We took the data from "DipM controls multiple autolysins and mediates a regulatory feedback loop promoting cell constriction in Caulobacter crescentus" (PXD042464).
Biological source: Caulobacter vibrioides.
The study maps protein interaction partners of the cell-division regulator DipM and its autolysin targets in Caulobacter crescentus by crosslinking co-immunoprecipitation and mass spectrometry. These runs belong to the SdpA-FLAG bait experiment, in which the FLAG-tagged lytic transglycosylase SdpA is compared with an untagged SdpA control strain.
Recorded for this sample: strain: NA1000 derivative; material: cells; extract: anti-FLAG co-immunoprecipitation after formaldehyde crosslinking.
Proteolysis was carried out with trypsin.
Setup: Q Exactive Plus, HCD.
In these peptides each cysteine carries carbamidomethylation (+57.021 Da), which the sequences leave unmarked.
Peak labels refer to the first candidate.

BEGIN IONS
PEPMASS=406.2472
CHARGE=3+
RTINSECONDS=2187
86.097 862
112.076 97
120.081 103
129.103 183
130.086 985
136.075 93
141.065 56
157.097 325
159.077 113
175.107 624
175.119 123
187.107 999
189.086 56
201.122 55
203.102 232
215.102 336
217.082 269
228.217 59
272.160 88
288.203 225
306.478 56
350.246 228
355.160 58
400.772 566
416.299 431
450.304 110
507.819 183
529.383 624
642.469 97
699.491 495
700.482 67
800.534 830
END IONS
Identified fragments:
- y1 +R, 175.119
- y2 +L, 288.203
- y3 +K, 416.299
- y4 +I, 529.383
- y5 +I, 642.469
- y6 +G, 699.491
- y6 2+, 350.246
- y7 +T, 800.534
- y7 2+, 400.772
- y8 2+ +V, 450.304
- y9 2+ +D, 507.819
- b2 +TT, 203.102
- a2, 175.107
- int TG-H2O, 141.065
- int TG, 159.077
- int DV-CO, 187.107
- int TD-CO, 189.086
- int VT, 201.122
- int DV, 215.102
- int TD, 217.082
- int TGI, 272.160
- immonium L/I, 86.097
Peptide call: TTDVTGIIKLR, confident
Chemical formula: C53H97N15O17 | Precursor error: +0.9 ppm | Matched intensity: 79% | Bonds covered: 9 of 10 | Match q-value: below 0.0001 | Taxon: Caulobacter vibrioides